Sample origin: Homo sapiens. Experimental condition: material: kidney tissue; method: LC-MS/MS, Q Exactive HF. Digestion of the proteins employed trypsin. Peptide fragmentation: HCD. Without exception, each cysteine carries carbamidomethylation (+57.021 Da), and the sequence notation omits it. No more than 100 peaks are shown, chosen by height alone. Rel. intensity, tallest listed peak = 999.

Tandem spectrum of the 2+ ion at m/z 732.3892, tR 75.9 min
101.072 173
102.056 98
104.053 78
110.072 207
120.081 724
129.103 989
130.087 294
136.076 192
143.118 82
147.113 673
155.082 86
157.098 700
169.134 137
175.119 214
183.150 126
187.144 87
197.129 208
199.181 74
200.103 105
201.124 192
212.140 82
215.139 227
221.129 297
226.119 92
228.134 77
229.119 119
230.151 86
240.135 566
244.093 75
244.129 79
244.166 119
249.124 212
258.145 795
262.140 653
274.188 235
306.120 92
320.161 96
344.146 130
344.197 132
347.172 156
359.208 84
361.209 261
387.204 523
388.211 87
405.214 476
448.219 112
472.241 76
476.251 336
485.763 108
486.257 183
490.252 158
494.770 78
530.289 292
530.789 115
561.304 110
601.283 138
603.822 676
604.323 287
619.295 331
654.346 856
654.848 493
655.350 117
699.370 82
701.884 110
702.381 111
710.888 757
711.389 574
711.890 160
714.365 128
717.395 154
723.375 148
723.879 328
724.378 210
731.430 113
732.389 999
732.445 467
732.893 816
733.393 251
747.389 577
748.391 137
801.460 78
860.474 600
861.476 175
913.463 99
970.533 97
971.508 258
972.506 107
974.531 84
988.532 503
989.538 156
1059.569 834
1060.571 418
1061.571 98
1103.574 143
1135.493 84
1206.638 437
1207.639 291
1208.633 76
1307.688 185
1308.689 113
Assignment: [+43.0058]-LTFAQLKEEVDK
Posterior probability: 0.99
Competing matches: nothing close
Molecular formula: C65H106N16O22 | Calculated mass: 1462.7668 Da | Precursor error: -2.0 ppm | Explained intensity: 78% | Bonds covered: 11 of 11 | Taxon: Homo sapiens | Order taken from the database: none
What each peak is:
- 147.113: y1+
- 262.140: y2+
- 361.209: y3+
- 490.252: y4+
- 619.295: y5+
- 747.389: y6+
- 860.474: y7+
- 988.532: y8+
- 494.770: y8++
- 1059.569: y9+
- 530.289: y9++
- 1206.638: y10+
- 603.822: y10++
- 1307.688: y11+
- 654.346: y11++
- 157.098: b1+
- 258.145: b2+
- 405.214: b3+
- 476.251: b4+
- 717.395: b6+
- 974.531: b8+
- 1103.574: b9+
- 130.087: y1-NH3+
- 244.129: y2-H2O+
- 472.241: y4-H2O+
- 601.283: y5-H2O+
- 971.508: y8-NH3+
- 485.763: y8-H2O++
- 486.257: y8-NH3++
- 240.135: b2-H2O+
- 387.204: b3-H2O+
- 129.103: a1+
- 230.151: a2+
- 723.879: p-NH3++
- 732.389: p++
- 200.103: int(AQ)
- 201.124: int(EV-CO)
- 221.129: int(TF-CO)
- 229.119: int(EV)
- 249.124: int(TF)
- 320.161: int(TFA)
- 344.146: int(EVD)
- 347.172: int(FAQ)
- 448.219: int(TFAQ)
- 101.072: immonium Q
- 102.056: immonium E
- 120.081: immonium F
- 388.211: b3-H2O+ iso1
- 530.789: y9++ iso1
- 604.323: y10++ iso1
- 654.848: y11++ iso1
- 655.350: y11++ iso2
- 724.378: p-NH3++ iso1
- 732.893: p++ iso1
- 733.393: p++ iso2
- 748.391: y6+ iso1
- 861.476: y7+ iso1
- 972.506: y8-NH3+ iso1
- 989.538: y8+ iso1
- 1060.571: y9+ iso1
- 1061.571: y9+ iso2
- 1207.639: y10+ iso1
- 1208.633: y10+ iso2
- 1308.689: y11+ iso1